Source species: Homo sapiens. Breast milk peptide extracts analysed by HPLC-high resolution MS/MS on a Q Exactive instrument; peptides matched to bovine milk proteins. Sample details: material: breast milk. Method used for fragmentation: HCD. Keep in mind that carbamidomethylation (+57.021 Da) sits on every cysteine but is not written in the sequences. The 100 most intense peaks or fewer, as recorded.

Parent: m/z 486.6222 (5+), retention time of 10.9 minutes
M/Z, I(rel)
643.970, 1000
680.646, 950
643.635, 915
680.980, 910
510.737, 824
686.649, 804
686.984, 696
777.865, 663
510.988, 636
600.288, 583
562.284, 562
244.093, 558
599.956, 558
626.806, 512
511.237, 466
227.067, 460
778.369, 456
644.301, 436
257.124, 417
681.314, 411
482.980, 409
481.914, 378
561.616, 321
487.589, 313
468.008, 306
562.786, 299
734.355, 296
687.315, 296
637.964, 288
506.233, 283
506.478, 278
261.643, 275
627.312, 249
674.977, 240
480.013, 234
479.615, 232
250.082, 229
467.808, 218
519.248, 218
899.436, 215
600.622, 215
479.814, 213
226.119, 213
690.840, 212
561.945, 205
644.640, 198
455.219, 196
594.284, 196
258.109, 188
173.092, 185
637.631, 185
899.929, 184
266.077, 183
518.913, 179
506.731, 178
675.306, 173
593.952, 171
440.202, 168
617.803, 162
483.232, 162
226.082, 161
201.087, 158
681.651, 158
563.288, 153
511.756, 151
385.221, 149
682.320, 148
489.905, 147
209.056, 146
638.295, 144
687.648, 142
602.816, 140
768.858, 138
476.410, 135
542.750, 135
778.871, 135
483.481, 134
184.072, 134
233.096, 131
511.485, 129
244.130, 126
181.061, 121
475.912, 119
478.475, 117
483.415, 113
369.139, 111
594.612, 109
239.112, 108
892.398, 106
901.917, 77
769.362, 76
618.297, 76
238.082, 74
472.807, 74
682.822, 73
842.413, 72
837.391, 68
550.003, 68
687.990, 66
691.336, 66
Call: DQGAEMDKSSQETQRSEHKTH, 99%
Modified residues: none
Chemical formula: C95H153N33O40S
Monoisotopic mass: 2428.0673 Da
Intensity explained: 53%
Bond coverage: 14 of 20
Measured neutral mass: 2428.075 Da
Explained peaks:
- y_2, 257.124
- y_3, 385.221
- y_4^2+, 261.643
- y_8^2+, 511.756
- y_9^2+, 562.284
- y_10^2+, 626.806
- y_11^2+, 690.840
- y_12^2+, 734.355
- y_12^3+, 489.905
- y_13^2+, 777.865
- y_13^3+, 518.913
- y_14^3+, 561.616
- y_15^2+, 899.436
- y_15^3+, 599.956
- y_16^3+, 643.635
- y_17^3+, 686.649
- b_2, 244.093
- y_2-H2O, 239.112
- y_10-H2O^2+, 617.803
- y_10-NH3^2+, 618.297
- y_13-H2O^2+, 768.858
- b_2-H2O, 226.082
- b_2-NH3, 227.067
- int AE-CO, 173.092
- int AE, 201.087
- int DK, 244.130
- int QE, 258.109
- y_13^3+ isotope, 519.248
- y_14^3+ isotope, 561.945
- y_9^2+ isotope, 562.786
- y_9^2+ 2nd isotope, 563.288
- y_15^3+ isotope, 600.288
- y_15^3+ 2nd isotope, 600.622
- y_10^2+ isotope, 627.312
- y_16^3+ isotope, 643.970
- y_16^3+ 2nd isotope, 644.301
- y_16^3+ 3rd isotope, 644.640
- y_17^3+ isotope, 686.984
- y_17^3+ 2nd isotope, 687.315
- y_17^3+ 3rd isotope, 687.648
- y_11^2+ isotope, 691.336
- y_13-H2O^2+ isotope, 769.362
- y_13^2+ isotope, 778.369
- y_13^2+ 2nd isotope, 778.871